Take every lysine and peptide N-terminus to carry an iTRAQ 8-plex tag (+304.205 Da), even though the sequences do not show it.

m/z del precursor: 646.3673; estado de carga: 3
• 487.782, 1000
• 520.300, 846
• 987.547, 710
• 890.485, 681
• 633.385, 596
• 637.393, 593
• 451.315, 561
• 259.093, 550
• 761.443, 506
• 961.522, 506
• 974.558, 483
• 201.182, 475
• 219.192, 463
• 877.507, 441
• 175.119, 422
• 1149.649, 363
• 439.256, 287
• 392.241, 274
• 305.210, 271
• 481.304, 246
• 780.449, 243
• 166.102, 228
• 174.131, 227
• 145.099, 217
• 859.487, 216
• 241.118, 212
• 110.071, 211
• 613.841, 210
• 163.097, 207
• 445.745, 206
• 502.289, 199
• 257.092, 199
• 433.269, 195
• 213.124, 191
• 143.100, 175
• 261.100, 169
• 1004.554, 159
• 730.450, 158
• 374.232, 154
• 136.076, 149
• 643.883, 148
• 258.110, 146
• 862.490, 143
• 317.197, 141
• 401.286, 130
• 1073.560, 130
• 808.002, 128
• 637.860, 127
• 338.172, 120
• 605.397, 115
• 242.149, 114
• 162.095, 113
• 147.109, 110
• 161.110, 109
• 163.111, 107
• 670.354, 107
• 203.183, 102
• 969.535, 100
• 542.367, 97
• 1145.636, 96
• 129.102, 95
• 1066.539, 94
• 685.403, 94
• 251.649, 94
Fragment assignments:
  451.315 y1
  637.393 y2
  392.241 b1
  520.300 b2
  633.385 b3
  761.443 b4
  890.485 b5
  961.522 b6
  862.490 y4-NH3
  502.289 b2-H2O
  305.210 cleaved tag
Peptide call: SQLQEAPLEWK (prob. 99%)
Modifications: only the fixed ones; Theoretical neutral mass: 1936.0879 Da; Matched intensity: 31%; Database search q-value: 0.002

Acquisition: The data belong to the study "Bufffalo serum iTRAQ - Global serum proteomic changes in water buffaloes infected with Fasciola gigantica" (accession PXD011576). The sample is from Bos taurus. Serum depleted of abundant proteins (ProteoMiner), trypsin digested, iTRAQ 8-plex labelled, pooled, high-pH reversed-phase fractionated; nanoLC C18 on Orbitrap Fusion Lumos, positive DDA. Sample conditions: material: serum; extract: abundant protein depletion (ProteoMiner), tryptic peptides. The protease used was trypsin. Acquired with HCD fragmentation.